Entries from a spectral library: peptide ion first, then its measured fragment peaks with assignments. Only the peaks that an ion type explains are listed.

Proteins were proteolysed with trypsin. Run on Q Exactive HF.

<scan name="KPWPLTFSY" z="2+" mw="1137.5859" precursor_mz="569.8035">
<mzs>84.082 86.097 120.081 136.076 159.092 182.082 183.150 207.113 209.128 211.144 215.140 221.129 226.155 235.108 249.125 251.103 256.146 269.114 284.141 294.182 312.193 394.226 397.225 412.235 622.372 705.410 723.421 852.485 870.489 939.507 957.524</mzs>
<intensities>18 75 100 60 25 85 7 9 5 9 6 10 16 8 4 8 5 46 14 8 8 6 4 21 8 13 20 5 19 4 8</intensities>
<label>"imm(K-NH3)" "imm(L/I)" "imm(F)" "imm(Y)" "imm(W)" "y1" "int. PL-CO" "int. FS-CO" "b2-NH3" "int. PL" "int. LT" "int. TF-CO" "b2" "int. FS" "int. TF" "y2-H2O" "int. PW-CO" "y2" "int. PW" "int. PLT-H2O" "int. PLT" "b3-H2O" "int. WPL" "b3" "b5" "b6-H2O" "b6" "b7-H2O" "b7" "b8-H2O" "b8"</label>
</scan>
Confidence: very high, 99%